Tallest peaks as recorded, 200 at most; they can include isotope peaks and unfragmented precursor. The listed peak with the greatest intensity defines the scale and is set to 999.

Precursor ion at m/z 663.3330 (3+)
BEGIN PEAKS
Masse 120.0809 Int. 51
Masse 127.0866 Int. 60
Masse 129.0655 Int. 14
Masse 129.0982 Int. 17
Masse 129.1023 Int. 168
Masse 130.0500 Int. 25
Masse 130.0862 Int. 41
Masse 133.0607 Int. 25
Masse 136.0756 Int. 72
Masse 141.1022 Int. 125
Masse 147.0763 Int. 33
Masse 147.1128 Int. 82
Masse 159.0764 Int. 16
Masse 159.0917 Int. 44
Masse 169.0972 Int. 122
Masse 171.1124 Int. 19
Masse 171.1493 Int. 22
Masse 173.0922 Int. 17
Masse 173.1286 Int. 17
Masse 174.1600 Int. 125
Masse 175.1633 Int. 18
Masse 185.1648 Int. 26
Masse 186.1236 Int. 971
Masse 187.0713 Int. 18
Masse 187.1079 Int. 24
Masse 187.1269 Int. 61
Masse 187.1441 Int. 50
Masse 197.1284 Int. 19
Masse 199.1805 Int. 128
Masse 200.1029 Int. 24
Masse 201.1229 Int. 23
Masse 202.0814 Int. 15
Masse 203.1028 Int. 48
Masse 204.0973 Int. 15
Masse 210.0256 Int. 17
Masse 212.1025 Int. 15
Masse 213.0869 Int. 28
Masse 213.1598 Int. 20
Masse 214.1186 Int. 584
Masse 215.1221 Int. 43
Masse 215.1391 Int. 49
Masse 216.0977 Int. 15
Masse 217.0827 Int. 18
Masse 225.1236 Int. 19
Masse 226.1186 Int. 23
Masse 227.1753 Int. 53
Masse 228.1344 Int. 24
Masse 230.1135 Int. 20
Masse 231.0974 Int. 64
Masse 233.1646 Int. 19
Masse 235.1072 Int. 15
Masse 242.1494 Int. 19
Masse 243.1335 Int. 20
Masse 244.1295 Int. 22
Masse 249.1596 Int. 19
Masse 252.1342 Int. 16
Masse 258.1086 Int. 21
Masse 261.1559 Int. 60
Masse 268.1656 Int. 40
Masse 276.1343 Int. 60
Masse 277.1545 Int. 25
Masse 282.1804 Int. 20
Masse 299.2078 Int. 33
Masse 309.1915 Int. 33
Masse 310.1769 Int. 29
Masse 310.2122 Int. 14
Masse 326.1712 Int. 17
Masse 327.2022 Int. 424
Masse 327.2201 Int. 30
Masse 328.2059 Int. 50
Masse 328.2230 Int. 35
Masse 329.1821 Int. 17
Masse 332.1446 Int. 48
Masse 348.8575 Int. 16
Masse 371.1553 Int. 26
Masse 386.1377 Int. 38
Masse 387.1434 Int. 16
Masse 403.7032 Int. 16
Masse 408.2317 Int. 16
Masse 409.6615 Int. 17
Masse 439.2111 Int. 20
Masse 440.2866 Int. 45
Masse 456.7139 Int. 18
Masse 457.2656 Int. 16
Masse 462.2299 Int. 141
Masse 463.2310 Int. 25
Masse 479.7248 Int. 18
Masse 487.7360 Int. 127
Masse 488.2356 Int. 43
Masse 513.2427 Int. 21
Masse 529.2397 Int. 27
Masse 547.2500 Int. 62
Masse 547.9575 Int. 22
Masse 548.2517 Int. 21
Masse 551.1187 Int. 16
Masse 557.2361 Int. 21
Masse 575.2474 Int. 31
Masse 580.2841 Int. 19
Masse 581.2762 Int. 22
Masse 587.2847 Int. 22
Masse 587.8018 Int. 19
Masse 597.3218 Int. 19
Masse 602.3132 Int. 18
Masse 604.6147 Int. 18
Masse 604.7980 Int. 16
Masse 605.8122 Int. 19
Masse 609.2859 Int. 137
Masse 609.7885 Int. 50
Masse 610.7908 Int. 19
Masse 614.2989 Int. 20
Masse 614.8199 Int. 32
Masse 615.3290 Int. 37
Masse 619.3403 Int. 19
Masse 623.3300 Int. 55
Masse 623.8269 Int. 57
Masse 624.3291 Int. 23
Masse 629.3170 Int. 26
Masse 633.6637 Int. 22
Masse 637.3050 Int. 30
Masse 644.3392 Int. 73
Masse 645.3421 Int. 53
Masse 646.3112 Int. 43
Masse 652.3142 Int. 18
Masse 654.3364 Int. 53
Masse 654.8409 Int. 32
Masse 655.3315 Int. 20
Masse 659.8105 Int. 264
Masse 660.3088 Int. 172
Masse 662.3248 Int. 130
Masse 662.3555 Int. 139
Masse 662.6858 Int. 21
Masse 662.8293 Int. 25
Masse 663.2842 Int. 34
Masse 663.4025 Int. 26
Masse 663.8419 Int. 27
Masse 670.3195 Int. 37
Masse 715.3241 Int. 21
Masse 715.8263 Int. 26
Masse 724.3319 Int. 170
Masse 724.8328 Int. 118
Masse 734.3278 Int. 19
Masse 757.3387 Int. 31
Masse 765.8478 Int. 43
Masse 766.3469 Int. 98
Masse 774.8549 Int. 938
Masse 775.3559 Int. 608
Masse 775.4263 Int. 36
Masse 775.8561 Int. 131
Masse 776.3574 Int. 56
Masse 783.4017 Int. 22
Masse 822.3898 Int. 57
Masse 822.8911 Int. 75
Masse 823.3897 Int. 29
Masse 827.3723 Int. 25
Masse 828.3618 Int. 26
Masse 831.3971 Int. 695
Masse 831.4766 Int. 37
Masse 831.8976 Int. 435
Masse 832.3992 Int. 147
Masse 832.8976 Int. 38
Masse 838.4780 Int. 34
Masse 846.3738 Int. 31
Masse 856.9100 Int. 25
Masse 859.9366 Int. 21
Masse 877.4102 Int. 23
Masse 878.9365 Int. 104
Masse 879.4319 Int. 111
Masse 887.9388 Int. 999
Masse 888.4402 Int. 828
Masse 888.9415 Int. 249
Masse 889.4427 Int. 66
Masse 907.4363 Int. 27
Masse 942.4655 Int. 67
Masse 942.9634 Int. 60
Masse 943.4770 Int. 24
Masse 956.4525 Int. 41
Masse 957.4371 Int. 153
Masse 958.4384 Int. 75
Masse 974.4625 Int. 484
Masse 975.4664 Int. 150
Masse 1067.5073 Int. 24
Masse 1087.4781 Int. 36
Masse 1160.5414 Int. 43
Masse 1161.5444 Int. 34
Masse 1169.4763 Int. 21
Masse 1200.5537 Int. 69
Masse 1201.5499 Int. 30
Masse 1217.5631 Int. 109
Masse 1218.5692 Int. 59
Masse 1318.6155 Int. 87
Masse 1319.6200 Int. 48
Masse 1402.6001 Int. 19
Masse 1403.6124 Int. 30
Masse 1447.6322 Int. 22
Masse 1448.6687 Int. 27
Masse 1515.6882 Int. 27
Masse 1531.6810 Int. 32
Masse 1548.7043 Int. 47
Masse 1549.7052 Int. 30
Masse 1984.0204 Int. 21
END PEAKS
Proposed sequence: NVLITETGWPSRGDSNNK
Assignment confidence: confident
Mods: none
Calculated mass: 1986.9759 Da
Mass error: +0.6 ppm
Bonds covered: 12 of 17
Protein: Uncharacterized protein (MP65, G8BJX3)
Taxon: Candida parapsilosis
Order not shown by the fragments: N1-V2, S11-D14, S15-N16
Assignments: 887.9388 [y16^2], 186.1236 [a2], 774.8549 [y14^2], 888.4402 [y16^2 13C], 831.3971 [y15^2], 775.3559 [y14^2 13C], 214.1186 [b2], 974.4625 [y9], 831.8976 [y15^2 13C], 327.2022 [b3], 659.8105 [y12^2], 888.9415 [y16^2 13C2], 660.3088 [y12^2 13C], 724.3319 [y13^2], 129.1023 [y1-H2O], 957.4371 [y9-NH3], 975.4664 [y9 13C], 832.3992 [y15^2 13C2], 462.2299 [y4], 609.2859 [y11^2], 775.8561 [y14^2 13C2], 199.1805 [int(LI-CO)], 487.7360 [y9^2], 724.8328 [y13^2 13C], 879.4319 [y16-H2O^2 13C], 1217.5631 [y11], 878.9365 [y16-H2O^2], 766.3469 [y14-NH3^2], 1318.6155 [y12], 147.1128 [y1], 822.8911 [y15-NH3^2], 958.4384 [y9-NH3 13C], 889.4427 [y16^2 13C3], 231.0974 [int(TE)], 187.1269 [a2 13C], 261.1559 [y2], 1218.5692 [y11 13C], 822.3898 [y15-H2O^2], 776.3574 [y14^2 13C3], 227.1753 [int(LI)], 328.2059 [b3 13C], 187.1441 [int(IT-CO)], 609.7885 [y11^2 13C], 215.1391 [int(IT)], 1319.6200 [y12 13C], 332.1446 [int(TET)], 203.1028 [int(TE-CO)], 1548.7043 [y14], 440.2866 [b4], 159.0917 [immonium W], 1160.5414 [y10], 488.2356 [y9^2 13C], 215.1221 [b2 13C], 765.8478 [y14-H2O^2], 130.0862 [y1-NH3], 956.4525 [y9-H2O], 832.8976 [y15^2 13C3], 328.2230 [int(LIT)], 1161.5444 [y10 13C], 299.2078 [a3], 309.1915 [b3-H2O], 1531.6810 [y14-NH3], 1549.7052 [y14 13C], 823.3897 [y15-NH3^2 13C], 310.1769 [b3-NH3], 213.0869 [int(TE-H2O)], 715.8263 [y13-H2O^2 13C], 185.1648 [int(VL-CO)], 463.2310 [y4 13C], 877.4102 [y8], 244.1295 [y2-NH3], 715.3241 [y13-H2O^2], 513.2427 [int(PSRGD)], 213.1598 [int(VL)], 439.2111 [y8^2], 197.1284 [int(IT-H2O)], 457.2656 [int(LITE)], 159.0764 [int(TG)], 202.0814 [int(SN)], 310.2122 [int(LIT-H2O)]

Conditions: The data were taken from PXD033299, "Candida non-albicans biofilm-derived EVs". Sample species: Lodderomyces parapsilosis CDC317. Conditions of this sample: strain: CDC 317 (ATCC MYA-4646); material: biofilm-derived extracellular vesicles; medium: RPMI 1640; time: 48 h biofilm; setting: biofilm in roller bottles, 37 °C. enzyme=trypsin. Analysis was carried out on Q Exactive.